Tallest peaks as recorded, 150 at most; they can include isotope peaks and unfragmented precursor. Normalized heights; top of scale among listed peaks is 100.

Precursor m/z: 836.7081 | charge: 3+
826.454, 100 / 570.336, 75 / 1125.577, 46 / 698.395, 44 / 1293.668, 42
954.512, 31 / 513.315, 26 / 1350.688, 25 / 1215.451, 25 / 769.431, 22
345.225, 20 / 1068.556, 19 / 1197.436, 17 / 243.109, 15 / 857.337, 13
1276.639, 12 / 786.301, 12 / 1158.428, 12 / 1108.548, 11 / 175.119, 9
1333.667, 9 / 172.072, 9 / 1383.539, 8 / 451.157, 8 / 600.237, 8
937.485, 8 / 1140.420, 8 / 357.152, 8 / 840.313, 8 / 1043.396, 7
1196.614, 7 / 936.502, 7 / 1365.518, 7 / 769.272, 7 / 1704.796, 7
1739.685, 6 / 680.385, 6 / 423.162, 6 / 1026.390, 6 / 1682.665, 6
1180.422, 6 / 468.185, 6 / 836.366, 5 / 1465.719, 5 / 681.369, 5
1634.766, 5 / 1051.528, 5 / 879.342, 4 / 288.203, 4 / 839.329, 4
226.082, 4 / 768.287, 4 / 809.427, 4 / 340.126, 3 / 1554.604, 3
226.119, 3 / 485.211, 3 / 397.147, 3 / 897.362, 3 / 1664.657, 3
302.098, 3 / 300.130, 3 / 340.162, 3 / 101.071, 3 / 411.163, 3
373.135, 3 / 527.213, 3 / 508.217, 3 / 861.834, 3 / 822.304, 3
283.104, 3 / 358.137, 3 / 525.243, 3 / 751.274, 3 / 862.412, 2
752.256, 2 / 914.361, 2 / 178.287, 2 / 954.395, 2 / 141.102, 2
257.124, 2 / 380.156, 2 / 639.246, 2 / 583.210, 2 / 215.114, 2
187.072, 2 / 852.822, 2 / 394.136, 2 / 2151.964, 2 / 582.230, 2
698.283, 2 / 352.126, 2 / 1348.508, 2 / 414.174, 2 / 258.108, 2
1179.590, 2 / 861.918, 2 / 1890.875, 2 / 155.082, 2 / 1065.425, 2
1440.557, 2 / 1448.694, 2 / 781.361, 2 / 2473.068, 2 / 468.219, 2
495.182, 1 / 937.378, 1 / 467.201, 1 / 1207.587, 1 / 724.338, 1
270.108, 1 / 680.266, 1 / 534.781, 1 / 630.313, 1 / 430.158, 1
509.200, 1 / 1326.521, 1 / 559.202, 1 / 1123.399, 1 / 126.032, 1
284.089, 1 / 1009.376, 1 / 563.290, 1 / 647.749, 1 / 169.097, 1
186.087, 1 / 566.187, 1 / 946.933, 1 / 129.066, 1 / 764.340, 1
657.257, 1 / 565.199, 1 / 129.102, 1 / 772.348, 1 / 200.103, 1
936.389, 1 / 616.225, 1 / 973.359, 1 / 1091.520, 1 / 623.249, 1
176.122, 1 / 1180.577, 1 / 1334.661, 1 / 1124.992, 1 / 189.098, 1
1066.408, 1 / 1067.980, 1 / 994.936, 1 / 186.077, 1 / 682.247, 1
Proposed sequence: NGANGADGEAGEDGPAGNQGAQGPAGLR
How sure: 99%
Lower-ranked matches: none
Modified residues: none | Calculated monoisotopic mass: 2507.1021 Da | Mass error: +0.1 ppm | Bond coverage: 25 of 27 | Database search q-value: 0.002 | Observed mass: 2507.102 Da | Stretches of unproven order: N1-G2, P24-A25
Annotation:
* 101.071 = Q immonium
* 129.066 = int. GA
* 141.102 = int. PA-CO
* 155.082 = int. GP
* 169.097 = int. PA
* 172.072 = b(2)
* 175.119 = y(1)
* 176.122 = y(1) M+1
* 186.087 = int. AN
* 187.072 = int. AD
* 200.103 = int. AQ
* 215.114 = a(3)
* 226.082 = b(3)-NH3
* 226.119 = int. GPA
* 243.109 = b(3)
* 257.124 = int. QGA
* 258.108 = int. GEA
* 270.108 = int. DGP
* 284.089 = int. DGE-H2O
* 288.203 = y(2)
* 300.130 = int. GNQ
* 302.098 = int. DGE
* 340.126 = b(4)-NH3
* 340.162 = int. PAGN
* 345.225 = y(3)
* 357.152 = b(4)
* 358.137 = int. NGAD
* 373.135 = int. ADGE
* 397.147 = b(5)-NH3
* 414.174 = b(5)
* 467.201 = b(6)-H2O
* 468.185 = b(6)-NH3
* 468.219 = int. PAGNQ
* 485.211 = b(6)
* 513.315 = y(5)
* 525.243 = int. PAGNQG
* 534.781 = y(11)^2
* 563.290 = y(12)^2
* 570.336 = y(6)
* 582.230 = b(7)-H2O
* 583.210 = b(7)-NH3
* 600.237 = b(7)
* 639.246 = b(8)-H2O
* 657.257 = b(8)
* 681.369 = y(7)-NH3
* 698.395 = y(7)
* 768.287 = b(9)-H2O
* 769.272 = b(9)-NH3
* 769.431 = y(8)
* 786.301 = b(9)
* 809.427 = y(9)-NH3
* 826.454 = y(9)
* 839.329 = b(10)-H2O
* 840.313 = b(10)-NH3
* 857.337 = b(10)
* 861.918 = y(19)^2
* 862.412 = y(19)^2 M+1
* 914.361 = b(11)
* 937.485 = y(10)-NH3
* 954.512 = y(10)
* 1043.396 = b(12)
* 1051.528 = y(11)-NH3
* 1067.980 = y(24)-NH3^2
* 1068.556 = y(11)
* 1108.548 = y(12)-NH3
* 1124.992 = y(25)-NH3^2
* 1125.577 = y(12)
* 1140.420 = b(13)-H2O
* 1158.428 = b(13)
* 1179.590 = y(13)-NH3
* 1196.614 = y(13)
* 1197.436 = b(14)-H2O
* 1215.451 = b(14)
* 1276.639 = y(14)-NH3
* 1293.668 = y(14)
* 1333.667 = y(15)-NH3
* 1334.661 = y(15)-NH3 M+1
* 1350.688 = y(15)
* 1383.539 = b(16)
* 1440.557 = b(17)
* 1448.694 = y(16)-NH3
* 1465.719 = y(16)
* 1554.604 = b(18)
* 1634.766 = y(18)-NH3
* 1664.657 = b(19)-H2O
* 1682.665 = b(19)
* 1704.796 = y(19)-H2O
* 1739.685 = b(20)
* 1890.875 = y(21)-H2O
* 2151.964 = y(24)

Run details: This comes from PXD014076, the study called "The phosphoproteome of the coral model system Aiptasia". The sample was obtained from Exaiptasia diaphana. Urea lysis, FASP trypsin/Lys-C digestion, high pH reversed-phase fractionation, TiO2 phosphopeptide enrichment, nanoLC on C18 with Q Exactive HF (DDA) or Orbitrap Fusion Lumos (DIA). Sample conditions: material: whole anemones; extract: TiO2 phosphopeptide enrichment after high pH fractionation. Digested with trypsin. Fragments with a clear isotope pattern were recalculated as singly charged ions.